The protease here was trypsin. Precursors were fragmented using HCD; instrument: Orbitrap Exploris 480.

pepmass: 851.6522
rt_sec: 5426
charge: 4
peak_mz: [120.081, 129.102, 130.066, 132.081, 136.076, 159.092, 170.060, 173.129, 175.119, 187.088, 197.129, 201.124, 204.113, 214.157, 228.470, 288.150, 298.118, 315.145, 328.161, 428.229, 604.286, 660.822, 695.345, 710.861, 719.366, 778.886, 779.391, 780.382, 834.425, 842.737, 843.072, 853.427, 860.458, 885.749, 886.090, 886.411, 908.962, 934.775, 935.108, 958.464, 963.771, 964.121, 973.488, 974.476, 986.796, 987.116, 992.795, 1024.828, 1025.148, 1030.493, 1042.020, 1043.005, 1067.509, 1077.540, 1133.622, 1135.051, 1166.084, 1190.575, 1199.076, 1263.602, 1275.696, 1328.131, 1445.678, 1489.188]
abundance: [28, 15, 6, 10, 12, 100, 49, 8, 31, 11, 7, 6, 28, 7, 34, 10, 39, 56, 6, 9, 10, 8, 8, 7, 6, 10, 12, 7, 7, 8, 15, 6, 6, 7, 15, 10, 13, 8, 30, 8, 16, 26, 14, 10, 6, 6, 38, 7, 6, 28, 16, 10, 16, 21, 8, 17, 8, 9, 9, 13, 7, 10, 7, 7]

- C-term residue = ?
  Residue: arginine (R).

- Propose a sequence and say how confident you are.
  WQISSFEEQDAHELFHVITSSLEDERDR
Probability: 99%

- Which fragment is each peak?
  175.119,y1
288.150,y4++
604.286,y10++
660.822,y11++
778.886,y13++
908.962,y15++
973.488,y16++
1042.020,y17++
1077.540,y18++
1135.051,y19++
1199.076,y20++
1263.602,y21++
842.737,y21+++
1328.131,y22++
885.749,y22+++
934.775,y23+++
963.771,y24+++
992.795,y25+++
1030.493,y26+++
315.145,b2
428.229,b3
986.796,b25+++
1190.575,y20-NH3++
298.118,b2-NH3
173.129,internal IS-CO
201.124,internal IS
120.081,Imm-F
159.092,Imm-W
779.391,y13++ isotope
843.072,y21+++ isotope
886.090,y22+++ isotope

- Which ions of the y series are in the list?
  y1, y4, y10, y11, y13, y15, y16, y17, y18, y19, y20, y21, y22, y23, y24, y25 and y26.

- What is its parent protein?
  Ubiquitin carboxyl-terminal hydrolase 30 (USP30, Q70CQ3), residues 152 to 179.

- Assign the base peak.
  The peak at m/z 159.092 comes from Imm-W, that is, the immonium ion of tryptophan.